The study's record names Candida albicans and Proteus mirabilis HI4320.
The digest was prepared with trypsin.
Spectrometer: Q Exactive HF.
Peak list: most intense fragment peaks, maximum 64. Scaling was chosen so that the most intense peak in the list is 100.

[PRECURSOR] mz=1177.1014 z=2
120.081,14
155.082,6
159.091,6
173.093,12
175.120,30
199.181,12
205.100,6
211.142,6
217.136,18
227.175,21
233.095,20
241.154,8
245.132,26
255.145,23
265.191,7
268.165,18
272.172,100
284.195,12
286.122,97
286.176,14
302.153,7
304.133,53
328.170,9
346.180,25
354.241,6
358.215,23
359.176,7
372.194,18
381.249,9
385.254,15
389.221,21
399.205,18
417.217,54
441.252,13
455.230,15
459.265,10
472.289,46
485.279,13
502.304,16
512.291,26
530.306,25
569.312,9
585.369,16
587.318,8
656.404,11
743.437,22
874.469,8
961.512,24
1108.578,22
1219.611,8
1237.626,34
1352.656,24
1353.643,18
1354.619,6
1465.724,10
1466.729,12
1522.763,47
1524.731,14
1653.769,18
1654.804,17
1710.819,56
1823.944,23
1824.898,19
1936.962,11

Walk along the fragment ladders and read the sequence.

The precursor is at m/z 1177.1014, its charge is 2+, and its neutral mass is 2352.188 Da.

From a start of water plus a proton (19.018), the y ions read from the C-terminal end:
y1 175.120: +156.102 = R
y2 272.172: +97.052 = P
y3 385.254: +113.082 = L/I
y4 472.289: +87.035 = S
y5 585.369: +113.080 = L/I
y6 656.404: +71.035 = A
y7 743.437: +87.033 = S
y8 874.469: +131.032 = M
y9 961.512: +87.043 = S
y10 1108.578: +147.066 = F
y11 1237.626: +129.048 = E
y12 1352.656: +115.030 = D
y13 1465.724: +113.068 = L/I
y14 1522.763: +57.039 = G
y16 1710.819: +188.056 = perhaps G + M (order unknown)
Mass difference, last y ion to MH+: 642.38 = residues not identified by this step

b fragments, read from the N-terminus, starting with one proton (1.007):
b2 173.093: +172.086 = perhaps A + T (order unknown)
b3 304.133: +131.040 = M
b4 417.217: +113.084 = L/I
b5 530.306: +113.089 = L/I

Given the precursor mass, the b ion at 530.306 and the y ion at 1710.819 break bonds that are 113.08 apart: L/I

Reading, N- to C-terminus: [172.086]MLLL[188.056]GLDEFSMSALSLPR (unresolved stretches are given as masses). I and L are not distinguished.

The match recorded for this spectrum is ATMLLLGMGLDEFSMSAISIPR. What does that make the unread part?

Gap 172.086 -> AT (172.085)
Gap 188.056 -> GM (188.062)
Total: 2352.189 Da calculated, 2352.188 Da from the precursor.

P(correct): 0.99
Peak annotations: 272.172 y2+, 286.122 b3-H2O+, 1710.819 y16+, 417.217 b4+, 304.133 b3+, 1522.763 y14+, 472.289 y4+, 1237.626 y11+, 175.120 y1+, 245.132 internal-ML, 512.291 b5-H2O+, 346.180 internal-TML, 530.306 b5+, 1352.656 y12+, 961.512 y9+, 255.145 y2-NH3+, 358.215 internal-MLL, 1108.578 y10+, 743.437 y7+, 389.221 a4+, 227.175 internal-LL, 233.095 internal-TM, 399.205 b4-H2O+, 217.136 internal-ML-CO, 1653.769 y15+, 502.304 a5+, 585.369 y5+, 385.254 y3+, 120.081 imm(F), 284.195 internal-LLG, 199.181 internal-LL-CO, 173.093 b2+, 1466.729 y13+ 13C, 656.404 y6+, 1936.962 y18+, 1465.724 y13+, 459.265 internal-TMLL, 328.170 internal-TML-H2O, 874.469 y8+, 1219.611 y11-H2O+, 359.176 internal-LGMG, 302.153 internal-LGM, 205.100 internal-TM-CO, 211.142 internal-IP, 155.082 b2-H2O+